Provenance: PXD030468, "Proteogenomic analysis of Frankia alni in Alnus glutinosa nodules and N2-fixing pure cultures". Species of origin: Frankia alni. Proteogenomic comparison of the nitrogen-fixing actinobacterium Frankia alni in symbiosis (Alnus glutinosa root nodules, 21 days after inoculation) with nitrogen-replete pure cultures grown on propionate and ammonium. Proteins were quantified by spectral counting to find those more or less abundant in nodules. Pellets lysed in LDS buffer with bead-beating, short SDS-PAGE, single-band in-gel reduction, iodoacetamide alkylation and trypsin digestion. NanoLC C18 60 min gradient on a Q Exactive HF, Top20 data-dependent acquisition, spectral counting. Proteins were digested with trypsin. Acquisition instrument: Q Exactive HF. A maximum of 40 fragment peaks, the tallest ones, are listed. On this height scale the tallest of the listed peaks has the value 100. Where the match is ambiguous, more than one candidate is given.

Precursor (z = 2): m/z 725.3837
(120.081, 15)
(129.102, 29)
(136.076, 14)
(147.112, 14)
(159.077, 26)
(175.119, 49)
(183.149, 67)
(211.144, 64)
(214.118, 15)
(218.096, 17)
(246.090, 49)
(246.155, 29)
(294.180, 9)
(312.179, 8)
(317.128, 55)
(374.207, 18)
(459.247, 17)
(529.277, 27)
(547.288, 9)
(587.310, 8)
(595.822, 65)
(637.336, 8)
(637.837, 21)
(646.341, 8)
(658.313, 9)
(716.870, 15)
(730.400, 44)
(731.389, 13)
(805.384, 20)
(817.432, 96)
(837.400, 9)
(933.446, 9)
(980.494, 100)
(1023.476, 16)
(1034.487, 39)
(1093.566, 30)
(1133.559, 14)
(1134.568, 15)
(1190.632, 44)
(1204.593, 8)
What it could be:
1. TGTPLYSGTIFHR, 0.90
Chemical formula: C66H100N18O19
Calculated monoisotopic mass: 1448.7412 Da
Error: +8.0 ppm
Matched intensity: 65%
Bonds covered: 9 of 12
Source protein: Peptidyl-prolyl cis-trans isomerase (fkpA, Q0RB00)
Taxon: Frankia alni
Measured neutral mass: 1448.753 Da
Order not fixed by the main ion series: T1-G2, G8-I10
Labelled peaks:
y(8)	980.494
y(7)	817.432
internal-PL-28	183.149
y(10)^2	595.822
internal-PL	211.144
y(1)	175.119
y(10)	1190.632
y(6)	730.400
y(9)	1093.566
b(2)	159.077
y(11)-17^2	637.837
internal-PLY	374.207
y(3)	459.247
precursor-17^2	716.870
Imm-F	120.081
Imm-Y	136.076
y(9)^2	547.288
y(10)-17^2	587.310
y(11)^2	646.341
y(2)	312.179
y(11)-18^2	637.336